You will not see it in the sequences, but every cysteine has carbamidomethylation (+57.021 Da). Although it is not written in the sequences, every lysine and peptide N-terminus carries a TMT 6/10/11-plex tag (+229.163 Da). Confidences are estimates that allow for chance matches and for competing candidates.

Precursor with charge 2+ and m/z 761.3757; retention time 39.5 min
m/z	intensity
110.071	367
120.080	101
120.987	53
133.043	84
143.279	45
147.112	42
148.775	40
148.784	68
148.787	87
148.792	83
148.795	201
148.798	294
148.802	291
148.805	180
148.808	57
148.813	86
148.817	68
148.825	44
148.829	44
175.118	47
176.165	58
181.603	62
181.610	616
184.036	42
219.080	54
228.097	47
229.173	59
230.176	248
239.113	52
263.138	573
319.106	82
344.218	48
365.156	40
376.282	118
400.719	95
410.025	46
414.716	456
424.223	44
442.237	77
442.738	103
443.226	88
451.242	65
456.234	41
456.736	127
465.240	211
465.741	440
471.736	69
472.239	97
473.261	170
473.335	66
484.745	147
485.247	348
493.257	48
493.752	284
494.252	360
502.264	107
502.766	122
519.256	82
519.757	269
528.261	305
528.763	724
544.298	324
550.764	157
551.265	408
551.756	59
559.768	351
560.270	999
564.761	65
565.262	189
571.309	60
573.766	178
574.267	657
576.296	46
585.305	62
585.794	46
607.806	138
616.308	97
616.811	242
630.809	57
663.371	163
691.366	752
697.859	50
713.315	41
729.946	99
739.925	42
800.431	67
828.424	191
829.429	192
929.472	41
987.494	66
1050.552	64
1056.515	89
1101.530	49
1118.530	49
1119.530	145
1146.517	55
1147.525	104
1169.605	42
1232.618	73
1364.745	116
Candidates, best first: {"GGEAFHTGCIPF": "99%"}
Formula: C66[13C]4H101N16[15N]O19S
Peptide ends: one end was not made by the enzyme
Stretches of unproven order: G1-G2, P11-F12
Matched peaks:
110.071  imm. H
120.080  imm. F
133.043  imm. C(cam)
263.138  y2
319.106  internal TGC
344.218  b2
414.716  b6 2+
456.234  b7-H2O 2+
465.240  b7 2+
473.261  b3
484.745  b8-H2O 2+
493.752  b8 2+
544.298  b4
564.761  b9-H2O 2+
573.766  b9 2+
663.371  a5
691.366  b5
800.431  a6
828.424  b6
829.429  b6 iso1
929.472  b7
1118.530  a9
1146.517  b9

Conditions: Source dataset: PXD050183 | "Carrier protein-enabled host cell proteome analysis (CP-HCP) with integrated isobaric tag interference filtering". The material is from Escherichia coli. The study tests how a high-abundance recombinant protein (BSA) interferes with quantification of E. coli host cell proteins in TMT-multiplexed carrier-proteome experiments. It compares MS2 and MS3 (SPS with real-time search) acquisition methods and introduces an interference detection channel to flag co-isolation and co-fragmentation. Conditions of this sample: strain: DH5-alpha; material: cell lysate digest; medium: LB broth. Proteolysis: trypsin. Instrument: Orbitrap Fusion (fragmentation by HCD).